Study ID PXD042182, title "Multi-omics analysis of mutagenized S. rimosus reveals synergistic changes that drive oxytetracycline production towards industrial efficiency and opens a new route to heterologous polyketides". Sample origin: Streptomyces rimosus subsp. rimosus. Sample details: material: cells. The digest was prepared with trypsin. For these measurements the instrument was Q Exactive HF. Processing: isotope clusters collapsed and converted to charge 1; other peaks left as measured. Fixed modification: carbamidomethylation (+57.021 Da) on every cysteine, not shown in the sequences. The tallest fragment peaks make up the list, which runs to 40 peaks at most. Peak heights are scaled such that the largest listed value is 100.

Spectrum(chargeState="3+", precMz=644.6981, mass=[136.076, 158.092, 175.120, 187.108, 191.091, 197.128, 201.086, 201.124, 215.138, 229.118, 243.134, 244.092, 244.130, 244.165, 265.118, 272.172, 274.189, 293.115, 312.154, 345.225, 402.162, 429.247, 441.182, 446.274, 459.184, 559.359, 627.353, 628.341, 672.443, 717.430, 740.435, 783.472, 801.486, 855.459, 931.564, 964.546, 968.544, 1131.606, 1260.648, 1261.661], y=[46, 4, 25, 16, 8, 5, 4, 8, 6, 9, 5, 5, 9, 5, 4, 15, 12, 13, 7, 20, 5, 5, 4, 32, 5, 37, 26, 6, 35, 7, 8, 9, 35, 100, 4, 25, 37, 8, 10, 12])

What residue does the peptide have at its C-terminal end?
It is arginine (R).

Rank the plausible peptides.
DRELILDIYELITGLR (prob. 0.99)

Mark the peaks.
136.076 imm(Y); 158.092 y1-NH3; 175.120 y1; 197.128 IT-H2O internal; 201.124 LD-CO internal; 215.138 IT internal; 229.118 LD internal; 243.134 EL internal; 265.118 YE-CO internal; 293.115 YE internal; 345.225 y3; 429.247 y4-NH3; 446.274 y4; 559.359 y5; 627.353 b5; 672.443 y6; 740.435 b6; 783.472 y7-H2O; 801.486 y7; 855.459 b7; 964.546 y8; 968.544 b8; 1131.606 b9; 1260.648 b10; 1261.661 b10 13C

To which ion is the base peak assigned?
The m/z 855.459 peak is b7, meaning the first 7 residues (DRELILD), charge 1+.

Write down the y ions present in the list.
y1, y3, y4, y5, y6, y7 and y8.

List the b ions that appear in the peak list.
b5, b6, b7, b8, b9 and b10.

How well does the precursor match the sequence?
Theory gives m/z 644.6982; the error is then -0.2 ppm.